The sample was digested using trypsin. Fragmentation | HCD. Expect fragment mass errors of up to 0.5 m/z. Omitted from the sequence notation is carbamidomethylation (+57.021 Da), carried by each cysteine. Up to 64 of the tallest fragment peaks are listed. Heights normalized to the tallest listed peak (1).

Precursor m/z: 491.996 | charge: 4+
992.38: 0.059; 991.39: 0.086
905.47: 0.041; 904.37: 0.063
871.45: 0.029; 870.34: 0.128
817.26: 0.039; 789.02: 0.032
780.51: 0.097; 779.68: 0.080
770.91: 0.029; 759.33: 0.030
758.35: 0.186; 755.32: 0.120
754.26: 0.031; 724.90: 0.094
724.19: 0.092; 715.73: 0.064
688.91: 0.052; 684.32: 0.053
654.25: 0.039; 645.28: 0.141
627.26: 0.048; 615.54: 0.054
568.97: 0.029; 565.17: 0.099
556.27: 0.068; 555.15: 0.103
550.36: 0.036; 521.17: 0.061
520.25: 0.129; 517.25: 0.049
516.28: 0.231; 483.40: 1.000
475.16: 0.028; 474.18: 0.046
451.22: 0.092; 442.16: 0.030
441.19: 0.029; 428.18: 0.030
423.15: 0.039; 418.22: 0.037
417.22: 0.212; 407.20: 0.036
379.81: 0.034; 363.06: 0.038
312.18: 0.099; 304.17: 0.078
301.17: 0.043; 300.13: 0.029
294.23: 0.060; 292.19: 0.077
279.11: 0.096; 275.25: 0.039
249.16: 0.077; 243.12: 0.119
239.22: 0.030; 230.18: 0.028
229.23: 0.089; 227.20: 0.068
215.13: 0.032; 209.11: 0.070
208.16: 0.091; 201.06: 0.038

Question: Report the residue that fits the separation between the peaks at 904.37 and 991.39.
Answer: Peak-to-peak difference 87.02; matches serine (S), residue mass 87.03.

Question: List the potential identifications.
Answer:
1. LLYQAFTHSSYVNEHR	firm

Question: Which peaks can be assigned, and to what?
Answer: 483.40: y12 3+ | 870.34: y14 2+ | 555.15: y4 | 565.17: y9 2+ | 312.18: y2 | 724.19: y12 2+ | 991.39: y8 | 227.20: b2 | 904.37: y7 | 992.38: y8 isotope | 688.91: y11 2+ | 905.47: y7 isotope | 817.26: y6 | 654.25: y5 | 423.15: y3-H2O | 441.19: y3

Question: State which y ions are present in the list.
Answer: y2, y3, y4, y5, y6, y7, y8, y9, y11, y12 and y14.

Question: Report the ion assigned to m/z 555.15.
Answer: The ion y4 gives the peak at m/z 555.15; it corresponds to the last 4 residues (NEHR), charge 1+.

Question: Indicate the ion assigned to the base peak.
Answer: Peak m/z 483.40 -> y12 3+: the last 12 residues (AFTHSSYVNEHR), charge 3+.